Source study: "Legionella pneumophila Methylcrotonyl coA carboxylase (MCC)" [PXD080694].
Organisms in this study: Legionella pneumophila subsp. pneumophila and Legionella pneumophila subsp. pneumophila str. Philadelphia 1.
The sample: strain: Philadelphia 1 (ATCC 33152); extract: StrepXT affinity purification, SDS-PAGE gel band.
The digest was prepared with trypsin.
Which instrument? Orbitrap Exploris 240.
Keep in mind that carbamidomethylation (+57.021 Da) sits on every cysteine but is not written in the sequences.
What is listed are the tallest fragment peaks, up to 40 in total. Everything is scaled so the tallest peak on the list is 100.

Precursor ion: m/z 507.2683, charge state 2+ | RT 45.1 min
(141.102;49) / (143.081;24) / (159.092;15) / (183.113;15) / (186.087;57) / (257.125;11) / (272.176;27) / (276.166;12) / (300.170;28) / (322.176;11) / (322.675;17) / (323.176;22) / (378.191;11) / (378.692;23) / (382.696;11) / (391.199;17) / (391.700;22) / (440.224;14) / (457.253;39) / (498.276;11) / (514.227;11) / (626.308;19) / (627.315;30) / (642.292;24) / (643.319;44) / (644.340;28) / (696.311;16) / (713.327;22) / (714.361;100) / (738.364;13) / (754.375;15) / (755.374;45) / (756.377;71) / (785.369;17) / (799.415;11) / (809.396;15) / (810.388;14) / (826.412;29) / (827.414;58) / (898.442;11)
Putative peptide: LWAWPNAR
Chance of being right: 35%
Alternative assignments: IWAWPNAR - 35%
These differ only by I and L, which have the same mass.
Observed mass: 1012.522 Da
Ions assigned for the first candidate:
(141.102;49) "none" / (143.081;24) "none" / (159.092;15) "imm. W" / (183.113;15) "none" / (186.087;57) "none" / (257.125;11) "none" / (272.176;27) "a2" / (276.166;12) "none" / (300.170;28) "b2" / (322.176;11) "none" / (322.675;17) "none" / (323.176;22) "none" / (378.191;11) "none" / (378.692;23) "none" / (382.696;11) "none" / (391.199;17) "none" / (391.700;22) "none" / (440.224;14) "y4-NH3" / (457.253;39) "y4" / (498.276;11) "none" / (514.227;11) "none" / (626.308;19) "y5-NH3" / (627.315;30) "none" / (642.292;24) "none" / (643.319;44) "y5" / (644.340;28) "none" / (696.311;16) "none" / (713.327;22) "none" / (714.361;100) "y6" / (738.364;13) "none" / (754.375;15) "none" / (755.374;45) "none" / (756.377;71) "none" / (785.369;17) "none" / (799.415;11) "none" / (809.396;15) "none" / (810.388;14) "none" / (826.412;29) "none" / (827.414;58) "none" / (898.442;11) "none"